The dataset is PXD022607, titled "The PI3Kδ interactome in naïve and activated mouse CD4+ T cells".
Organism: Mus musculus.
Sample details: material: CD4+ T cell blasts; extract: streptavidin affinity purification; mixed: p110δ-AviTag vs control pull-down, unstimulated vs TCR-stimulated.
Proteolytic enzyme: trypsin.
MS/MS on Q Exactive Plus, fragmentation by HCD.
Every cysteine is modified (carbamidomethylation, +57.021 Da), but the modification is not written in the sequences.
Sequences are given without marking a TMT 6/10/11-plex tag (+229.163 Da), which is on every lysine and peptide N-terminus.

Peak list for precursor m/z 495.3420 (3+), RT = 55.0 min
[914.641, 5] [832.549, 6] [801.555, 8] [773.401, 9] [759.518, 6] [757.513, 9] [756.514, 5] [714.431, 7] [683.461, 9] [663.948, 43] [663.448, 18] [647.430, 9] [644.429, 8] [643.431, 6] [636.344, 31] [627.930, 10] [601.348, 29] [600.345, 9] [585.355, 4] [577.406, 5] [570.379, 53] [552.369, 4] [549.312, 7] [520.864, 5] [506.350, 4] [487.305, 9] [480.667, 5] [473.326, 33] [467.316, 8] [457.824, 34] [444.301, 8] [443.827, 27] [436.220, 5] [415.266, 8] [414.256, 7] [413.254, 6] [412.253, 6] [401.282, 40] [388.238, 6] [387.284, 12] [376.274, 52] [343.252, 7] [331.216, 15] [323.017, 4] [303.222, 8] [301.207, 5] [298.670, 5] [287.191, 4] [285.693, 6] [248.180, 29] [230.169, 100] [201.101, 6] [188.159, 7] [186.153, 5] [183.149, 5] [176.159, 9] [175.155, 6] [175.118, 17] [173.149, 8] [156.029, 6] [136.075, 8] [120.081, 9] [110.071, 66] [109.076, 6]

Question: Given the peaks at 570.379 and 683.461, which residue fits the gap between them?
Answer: Observed difference: 113.082. Matching residue: leucine or isoleucine (L/I). Residue mass: 113.084.

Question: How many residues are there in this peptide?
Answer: 7 residues in total.

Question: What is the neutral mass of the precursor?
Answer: 1483.004 Da, calculated as (m/z − 1.00728) × 3.

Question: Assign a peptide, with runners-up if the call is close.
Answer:
* TLKLPPK, probability 85%
* TIKIPPK, probability 15%

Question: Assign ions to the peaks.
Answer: 376.274: y1, 473.326: y2, 570.379: y3, 285.693: y3^2+, 683.461: y4, 520.864: y5^2+, 577.406: y6^2+, 331.216: b1, 444.301: b2, 801.555: b3, 401.282: b3^2+, 914.641: b4, 457.824: b4^2+, 506.350: b5^2+, 552.369: y3-H2O, 303.222: a1, 230.169: cleaved tag

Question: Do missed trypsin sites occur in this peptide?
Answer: 1, on the C-terminal side of K3.

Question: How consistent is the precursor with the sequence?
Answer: That is an error of -4.3 ppm, since the calculated m/z is 495.3442.

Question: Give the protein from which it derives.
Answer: Probable ATP-dependent RNA helicase DDX6 (Ddx6, P54823), residues 75 to 81 (not unique: other genes encoding it, 1).